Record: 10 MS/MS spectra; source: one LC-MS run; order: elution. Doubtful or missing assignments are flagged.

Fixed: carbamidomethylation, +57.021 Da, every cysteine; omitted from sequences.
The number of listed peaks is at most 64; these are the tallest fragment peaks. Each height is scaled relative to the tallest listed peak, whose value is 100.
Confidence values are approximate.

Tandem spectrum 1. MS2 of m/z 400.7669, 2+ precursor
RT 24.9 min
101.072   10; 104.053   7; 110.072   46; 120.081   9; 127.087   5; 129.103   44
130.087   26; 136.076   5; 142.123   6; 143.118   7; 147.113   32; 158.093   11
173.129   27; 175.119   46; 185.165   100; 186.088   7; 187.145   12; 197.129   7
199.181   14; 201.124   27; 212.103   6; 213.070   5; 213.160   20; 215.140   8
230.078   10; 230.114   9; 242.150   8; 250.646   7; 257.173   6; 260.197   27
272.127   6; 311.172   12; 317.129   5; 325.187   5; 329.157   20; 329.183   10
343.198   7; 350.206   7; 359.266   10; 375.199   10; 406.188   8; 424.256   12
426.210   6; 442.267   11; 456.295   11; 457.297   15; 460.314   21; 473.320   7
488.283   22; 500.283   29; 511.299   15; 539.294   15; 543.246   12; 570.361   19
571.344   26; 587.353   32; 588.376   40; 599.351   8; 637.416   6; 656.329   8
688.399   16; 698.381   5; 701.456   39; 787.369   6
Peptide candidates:
- VLQTVLK 0.99
Stretches of unproven order: none
Annotated peaks: 147.113 -> y1+, 260.197 -> y2+, 359.266 -> y3+, 460.314 -> y4+, 588.376 -> y5+, 701.456 -> y6+, 213.160 -> b2+, 442.267 -> b4+, 129.103 -> y1-H2O+, 130.087 -> y1-NH3+, 570.361 -> y5-H2O+, 571.344 -> y5-NH3+, 424.256 -> b4-H2O+, 185.165 -> a2+, 311.172 -> internal QTV-H2O, 325.187 -> internal LQT-H2O, 329.183 -> internal QTV, 343.198 -> internal LQT, 101.072 -> immonium Q

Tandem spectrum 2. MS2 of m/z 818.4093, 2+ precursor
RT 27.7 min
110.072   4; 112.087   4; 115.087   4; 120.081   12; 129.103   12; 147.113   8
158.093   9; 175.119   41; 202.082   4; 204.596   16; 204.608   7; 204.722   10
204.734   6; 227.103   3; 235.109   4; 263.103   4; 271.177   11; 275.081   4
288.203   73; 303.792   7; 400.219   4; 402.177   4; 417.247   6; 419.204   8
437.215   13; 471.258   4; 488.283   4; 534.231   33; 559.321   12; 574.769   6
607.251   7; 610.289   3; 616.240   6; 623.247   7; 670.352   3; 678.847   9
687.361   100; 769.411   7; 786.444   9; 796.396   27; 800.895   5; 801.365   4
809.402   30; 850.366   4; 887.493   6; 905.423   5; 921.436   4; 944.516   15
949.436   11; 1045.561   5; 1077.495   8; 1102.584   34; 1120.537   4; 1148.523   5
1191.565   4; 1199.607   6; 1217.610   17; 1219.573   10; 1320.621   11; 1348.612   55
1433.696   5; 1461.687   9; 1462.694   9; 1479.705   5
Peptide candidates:
- FDRDGTGTVQAAELR 0.99
Stretches of unproven order: F1-D2
Annotated peaks: 175.119 -> y1+, 288.203 -> y2+, 417.247 -> y3+, 488.283 -> y4+, 559.321 -> y5+, 786.444 -> y7+, 887.493 -> y8+, 944.516 -> y9+, 1045.561 -> y10+, 1102.584 -> y11+, 1217.610 -> y12+, 687.361 -> y13++, 263.103 -> b2+, 419.204 -> b3+, 534.231 -> b4+, 850.366 -> b8+, 949.436 -> b9+, 1077.495 -> b10+, 1148.523 -> b11+, 574.769 -> b11++, 1219.573 -> b12+, 610.289 -> b12++, 1348.612 -> b13+, 1461.687 -> b14+, 158.093 -> y1-NH3+, 271.177 -> y2-NH3+, 400.219 -> y3-NH3+, 471.258 -> y4-NH3+, 670.352 -> y6-NH3+, 1199.607 -> y12-H2O+, 678.847 -> y13-NH3++, 402.177 -> b3-NH3+, 235.109 -> a2+, 921.436 -> a9+, 1120.537 -> a11+, 1320.621 -> a13+, 1433.696 -> a14+, 809.402 -> precursor-H2O++, 112.087 -> immonium R-NH3, 120.081 -> immonium F, 1462.694 -> b14+ isotope

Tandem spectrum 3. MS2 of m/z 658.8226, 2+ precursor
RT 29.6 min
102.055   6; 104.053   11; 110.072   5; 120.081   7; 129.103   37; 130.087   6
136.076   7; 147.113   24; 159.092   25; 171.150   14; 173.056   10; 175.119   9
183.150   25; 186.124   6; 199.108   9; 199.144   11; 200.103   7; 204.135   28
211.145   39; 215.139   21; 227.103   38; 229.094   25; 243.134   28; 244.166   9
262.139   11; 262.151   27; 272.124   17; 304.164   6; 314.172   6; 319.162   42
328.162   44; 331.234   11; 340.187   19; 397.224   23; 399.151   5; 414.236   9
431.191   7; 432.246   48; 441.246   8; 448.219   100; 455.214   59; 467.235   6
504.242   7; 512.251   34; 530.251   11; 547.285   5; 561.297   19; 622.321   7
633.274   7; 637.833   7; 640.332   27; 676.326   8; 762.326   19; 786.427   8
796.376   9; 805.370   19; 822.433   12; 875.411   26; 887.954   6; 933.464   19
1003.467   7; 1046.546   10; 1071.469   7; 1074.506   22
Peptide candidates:
- LEAQLEEAEER 0.90
Stretches of unproven order: L1-E2, A8-E9
Annotated peaks: 175.119 -> y1+, 304.164 -> y2+, 504.242 -> y4+, 762.326 -> y6+, 875.411 -> y7+, 1003.467 -> y8+, 1074.506 -> y9+, 243.134 -> b2+, 314.172 -> b3+, 796.376 -> b7-NH3+, 215.139 -> a2+, 102.055 -> immonium E

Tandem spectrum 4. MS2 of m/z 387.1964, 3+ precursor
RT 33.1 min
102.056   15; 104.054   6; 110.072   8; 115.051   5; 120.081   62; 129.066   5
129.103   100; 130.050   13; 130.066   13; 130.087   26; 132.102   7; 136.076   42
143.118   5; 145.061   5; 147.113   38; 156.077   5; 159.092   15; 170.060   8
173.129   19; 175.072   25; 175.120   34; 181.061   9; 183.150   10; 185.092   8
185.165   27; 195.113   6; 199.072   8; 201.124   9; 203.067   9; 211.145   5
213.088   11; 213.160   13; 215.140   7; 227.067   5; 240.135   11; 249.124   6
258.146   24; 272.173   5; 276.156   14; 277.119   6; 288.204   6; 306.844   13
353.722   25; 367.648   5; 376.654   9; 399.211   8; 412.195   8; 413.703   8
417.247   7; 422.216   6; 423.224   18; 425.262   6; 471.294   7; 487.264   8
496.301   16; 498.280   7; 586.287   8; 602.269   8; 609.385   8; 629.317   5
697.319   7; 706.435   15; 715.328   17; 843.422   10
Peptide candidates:
- DSLKEYFEK selected as M+1 0.99
Stretches of unproven order: D1-S2
Annotated peaks: 147.113 -> y1+, 276.156 -> y2+, 423.224 -> y3+, 586.287 -> y4+, 715.328 -> y5+, 843.422 -> y6+, 422.216 -> y6++, 203.067 -> b2+, 129.103 -> y1-H2O+, 130.087 -> y1-NH3+, 258.146 -> y2-H2O+, 130.066 -> y2-NH3++, 697.319 -> y5-H2O+, 413.703 -> y6-NH3++, 175.072 -> a2+, 102.056 -> immonium E, 120.081 -> immonium F, 136.076 -> immonium Y

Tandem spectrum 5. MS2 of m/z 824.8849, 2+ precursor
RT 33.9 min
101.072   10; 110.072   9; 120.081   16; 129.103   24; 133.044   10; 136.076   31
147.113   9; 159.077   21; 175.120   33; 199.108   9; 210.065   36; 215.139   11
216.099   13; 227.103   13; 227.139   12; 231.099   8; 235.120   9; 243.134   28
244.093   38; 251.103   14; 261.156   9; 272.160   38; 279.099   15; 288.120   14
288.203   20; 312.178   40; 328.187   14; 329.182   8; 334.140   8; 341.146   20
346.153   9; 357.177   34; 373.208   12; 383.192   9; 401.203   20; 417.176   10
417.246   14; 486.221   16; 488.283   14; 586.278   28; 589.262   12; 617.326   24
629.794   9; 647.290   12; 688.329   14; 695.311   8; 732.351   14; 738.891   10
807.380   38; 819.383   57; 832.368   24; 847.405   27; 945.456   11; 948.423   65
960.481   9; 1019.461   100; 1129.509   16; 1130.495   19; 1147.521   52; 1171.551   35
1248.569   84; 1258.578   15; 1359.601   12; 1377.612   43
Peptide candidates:
- SAIETQAESDEAEIR 0.99
Stretches of unproven order: S1-A2
Annotated peaks: 175.120 -> y1+, 288.203 -> y2+, 417.246 -> y3+, 488.283 -> y4+, 617.326 -> y5+, 732.351 -> y6+, 819.383 -> y7+, 948.423 -> y8+, 1019.461 -> y9+, 1147.521 -> y10+, 1248.569 -> y11+, 1377.612 -> y12+, 159.077 -> b2+, 272.160 -> b3+, 401.203 -> b4+, 1129.509 -> y10-H2O+, 1130.495 -> y10-NH3+, 1359.601 -> y12-H2O+, 383.192 -> b4-H2O+, 373.208 -> a4+, 215.139 -> internal IE-CO, 231.099 -> internal ET, 243.134 -> internal IE, 288.120 -> internal AES, 101.072 -> immonium Q

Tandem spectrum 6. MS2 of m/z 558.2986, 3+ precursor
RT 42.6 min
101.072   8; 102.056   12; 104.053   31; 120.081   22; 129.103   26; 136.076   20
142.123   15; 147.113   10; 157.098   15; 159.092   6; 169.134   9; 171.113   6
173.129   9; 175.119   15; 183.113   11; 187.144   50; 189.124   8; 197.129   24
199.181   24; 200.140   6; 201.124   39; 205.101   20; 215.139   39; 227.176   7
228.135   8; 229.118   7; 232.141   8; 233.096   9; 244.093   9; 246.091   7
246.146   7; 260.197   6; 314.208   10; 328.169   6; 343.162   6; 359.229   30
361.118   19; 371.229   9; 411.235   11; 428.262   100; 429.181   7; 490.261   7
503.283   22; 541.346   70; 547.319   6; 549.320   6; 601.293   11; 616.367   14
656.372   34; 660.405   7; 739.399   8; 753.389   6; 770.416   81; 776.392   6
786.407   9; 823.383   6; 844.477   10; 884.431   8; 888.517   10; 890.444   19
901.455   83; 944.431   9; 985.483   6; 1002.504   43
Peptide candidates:
- SKADAQVEDLLN(deam)QLK 0.75
- SKADAQVEDLLNQ(deam)LK 0.15
Annotated peaks for the leading candidate: 147.113 -> y1+, 260.197 -> y2+, 503.283 -> y4+, 616.367 -> y5+, 844.477 -> y7+, 601.293 -> b6+, 944.431 -> b9+, 129.103 -> y1-H2O+, 371.229 -> y3-NH3+, 101.072 -> immonium Q, 102.056 -> immonium E

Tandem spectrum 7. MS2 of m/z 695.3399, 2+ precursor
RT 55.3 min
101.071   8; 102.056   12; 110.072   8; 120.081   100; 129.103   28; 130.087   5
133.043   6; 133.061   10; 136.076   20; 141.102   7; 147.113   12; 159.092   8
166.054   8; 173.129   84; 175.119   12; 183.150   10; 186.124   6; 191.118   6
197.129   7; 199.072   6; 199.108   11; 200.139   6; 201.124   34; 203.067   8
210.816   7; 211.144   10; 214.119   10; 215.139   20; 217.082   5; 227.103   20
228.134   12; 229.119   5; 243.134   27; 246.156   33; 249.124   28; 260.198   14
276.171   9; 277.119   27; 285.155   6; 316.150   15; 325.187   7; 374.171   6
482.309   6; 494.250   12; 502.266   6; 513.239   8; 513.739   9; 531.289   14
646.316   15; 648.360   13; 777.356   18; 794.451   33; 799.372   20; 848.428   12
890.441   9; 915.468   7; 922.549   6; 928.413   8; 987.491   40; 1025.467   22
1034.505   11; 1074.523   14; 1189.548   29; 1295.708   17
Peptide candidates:
- SIDSPLMDAVDAR 0.99
Stretches of unproven order: S1-I2, A9-D11
Annotated peaks: 175.119 -> y1+, 246.156 -> y2+, 531.289 -> y5+, 646.316 -> y6+, 777.356 -> y7+, 890.441 -> y8+, 987.491 -> y9+, 494.250 -> y9++, 1074.523 -> y10+, 1189.548 -> y11+, 201.124 -> b2+, 316.150 -> b3+, 173.129 -> a2+

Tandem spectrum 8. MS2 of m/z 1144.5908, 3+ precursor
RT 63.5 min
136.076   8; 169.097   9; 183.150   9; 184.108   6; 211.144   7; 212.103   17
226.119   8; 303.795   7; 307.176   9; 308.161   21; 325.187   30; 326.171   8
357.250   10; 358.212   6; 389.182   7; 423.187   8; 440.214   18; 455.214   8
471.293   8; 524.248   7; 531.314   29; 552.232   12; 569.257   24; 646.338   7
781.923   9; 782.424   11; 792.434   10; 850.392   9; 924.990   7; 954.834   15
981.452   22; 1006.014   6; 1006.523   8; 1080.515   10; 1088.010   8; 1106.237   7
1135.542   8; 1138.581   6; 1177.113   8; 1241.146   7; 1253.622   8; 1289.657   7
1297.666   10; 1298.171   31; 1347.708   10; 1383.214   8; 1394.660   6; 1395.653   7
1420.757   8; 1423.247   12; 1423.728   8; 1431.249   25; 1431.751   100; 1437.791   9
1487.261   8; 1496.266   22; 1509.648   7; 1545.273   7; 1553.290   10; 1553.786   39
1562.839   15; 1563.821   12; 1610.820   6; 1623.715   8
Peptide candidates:
- NPIDEPAVNQ(deam)ELVYAVDARPVEAFPSHNPIK selected as M+1 0.50
- NPIDEPAVN(deam)QELVYAVDARPVEAFPSHNPIK selected as M+1 0.30
- something else 0.20
Annotated peaks for the leading candidate: 357.250 -> y3+, 471.293 -> y4+, 792.434 -> y7+, 1562.839 -> y14+, 781.923 -> y14++, 1006.014 -> y18++, 1241.146 -> y22++, 1298.171 -> y23++, 1347.708 -> y24++, 1383.214 -> y25++, 1431.751 -> y26++, 1496.266 -> y27++, 1553.786 -> y28++, 1106.237 -> y30+++, 212.103 -> b2+, 325.187 -> b3+, 440.214 -> b4+, 569.257 -> b5+, 1289.657 -> y23-NH3++, 1423.247 -> y26-NH3++, 1487.261 -> y27-H2O++, 1545.273 -> y28-NH3++, 307.176 -> b3-H2O+, 308.161 -> b3-NH3+, 423.187 -> b4-NH3+, 552.232 -> b5-NH3+, 184.108 -> a2+, 1138.581 -> precursor-NH3+++, 169.097 -> internal PA, 183.150 -> internal PI-CO, 211.144 -> internal PI, 326.171 -> internal PID, 455.214 -> internal PIDE, 136.076 -> immonium Y, 782.424 -> y14++ isotope, 1006.523 -> y18++ isotope

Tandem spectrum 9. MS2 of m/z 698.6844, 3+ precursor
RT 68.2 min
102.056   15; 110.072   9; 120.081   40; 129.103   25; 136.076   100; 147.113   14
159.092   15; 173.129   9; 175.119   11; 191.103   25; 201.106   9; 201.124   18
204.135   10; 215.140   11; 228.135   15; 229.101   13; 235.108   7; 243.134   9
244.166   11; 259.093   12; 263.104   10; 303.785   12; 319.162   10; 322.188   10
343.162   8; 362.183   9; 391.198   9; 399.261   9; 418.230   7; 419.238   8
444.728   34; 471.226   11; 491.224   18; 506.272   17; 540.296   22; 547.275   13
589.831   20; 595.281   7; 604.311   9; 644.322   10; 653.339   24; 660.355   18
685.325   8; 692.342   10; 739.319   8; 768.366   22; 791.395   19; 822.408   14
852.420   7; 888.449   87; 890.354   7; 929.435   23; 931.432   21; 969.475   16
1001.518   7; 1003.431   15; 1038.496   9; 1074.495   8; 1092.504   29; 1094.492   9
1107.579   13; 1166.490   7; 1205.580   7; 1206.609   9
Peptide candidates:
- KEEGLSPMGYLPMLEVDGK selected as M+1 0.99
Stretches of unproven order: K1-S6, P7-G9
Annotated peaks: 147.113 -> y1+, 204.135 -> y2+, 319.162 -> y3+, 418.230 -> y4+, 547.275 -> y5+, 660.355 -> y6+, 791.395 -> y7+, 888.449 -> y8+, 444.728 -> y8++, 1001.518 -> y9+, 644.322 -> b6+, 929.435 -> b9+, 1092.504 -> b10+, 1205.580 -> b11+, 129.103 -> y1-H2O+, 201.106 -> y4-NH3++, 362.183 -> b7-H2O++, 1074.495 -> b10-H2O+, 692.342 -> precursor-H2O+++, 173.129 -> internal LS-CO, 201.124 -> internal LS, 215.140 -> internal LE-CO, 229.101 -> internal PM, 243.134 -> internal LE, 259.093 -> internal EE, 471.226 -> internal PMLE, 685.325 -> internal PMLEVD, 102.056 -> immonium E, 136.076 -> immonium Y

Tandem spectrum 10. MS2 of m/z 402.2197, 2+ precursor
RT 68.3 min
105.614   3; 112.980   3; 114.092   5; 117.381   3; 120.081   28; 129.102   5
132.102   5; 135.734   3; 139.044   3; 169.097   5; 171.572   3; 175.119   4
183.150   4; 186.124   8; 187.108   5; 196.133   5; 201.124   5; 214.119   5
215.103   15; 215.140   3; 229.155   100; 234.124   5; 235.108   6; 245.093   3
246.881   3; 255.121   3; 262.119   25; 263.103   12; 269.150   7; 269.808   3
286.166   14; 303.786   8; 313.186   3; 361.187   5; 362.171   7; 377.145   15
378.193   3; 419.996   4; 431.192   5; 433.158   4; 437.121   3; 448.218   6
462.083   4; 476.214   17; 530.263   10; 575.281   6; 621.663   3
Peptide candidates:
- VDFNVPL 0.95
Stretches of unproven order: V1-D2
Annotated peaks: 132.102 -> y1+, 229.155 -> y2+, 215.103 -> b2+, 362.171 -> b3+, 476.214 -> b4+, 575.281 -> b5+, 114.092 -> y1-H2O+, 187.108 -> a2+, 448.218 -> a4+, 186.124 -> internal NV-CO, 214.119 -> internal NV, 234.124 -> internal FN-CO, 235.108 -> internal DF-CO, 262.119 -> internal FN, 263.103 -> internal DF, 361.187 -> internal FNV, 377.145 -> internal DFN, 120.081 -> immonium F

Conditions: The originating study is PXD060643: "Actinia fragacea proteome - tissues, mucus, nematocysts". The specimen is from Actinia fragacea. Conditions of this sample: extract: SDT buffer protein extract, trypsin digest. The digesting enzyme was trypsin. MS/MS on Q Exactive HF, fragmentation by HCD.